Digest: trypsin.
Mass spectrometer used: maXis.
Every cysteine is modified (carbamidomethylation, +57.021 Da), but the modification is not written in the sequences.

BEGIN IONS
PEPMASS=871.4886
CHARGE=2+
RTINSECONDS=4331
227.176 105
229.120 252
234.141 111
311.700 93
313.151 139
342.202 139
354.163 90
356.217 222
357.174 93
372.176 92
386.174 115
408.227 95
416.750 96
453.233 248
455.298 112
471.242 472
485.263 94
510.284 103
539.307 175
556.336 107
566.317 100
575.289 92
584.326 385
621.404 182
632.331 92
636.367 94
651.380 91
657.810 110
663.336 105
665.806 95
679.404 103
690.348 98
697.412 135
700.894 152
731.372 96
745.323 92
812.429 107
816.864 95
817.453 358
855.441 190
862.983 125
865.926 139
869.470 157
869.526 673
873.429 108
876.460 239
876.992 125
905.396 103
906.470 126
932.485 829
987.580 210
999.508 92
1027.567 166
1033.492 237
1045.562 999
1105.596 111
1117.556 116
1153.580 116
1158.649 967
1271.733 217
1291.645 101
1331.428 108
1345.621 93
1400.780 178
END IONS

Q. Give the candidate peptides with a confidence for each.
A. EVLELLLDTFHVVSK (99%)

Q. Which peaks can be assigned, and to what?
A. 234.14 = y2 | 817.45 = y7 | 932.49 = y8 | 1045.56 = y9 | 1158.65 = y10 | 1271.73 = y11 | 636.37 = y11++ | 1400.78 = y12 | 700.89 = y12++ | 229.12 = b2 | 342.20 = b3 | 471.24 = b4 | 584.33 = b5 | 697.41 = b6 | 1027.57 = y9-H2O | 453.23 = b4-H2O | 566.32 = b5-H2O | 679.40 = b6-H2O | 556.34 = a5 | 862.98 = parent-NH3++ | 227.18 = int(LL) | 356.22 = int(LEL)

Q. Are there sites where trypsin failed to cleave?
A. None were missed.

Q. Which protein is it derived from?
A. Conserved oligomeric Golgi complex subunit 2 (COG2, F4JRR1), residues 144 to 158 (other genes whose proteins hold it: 2).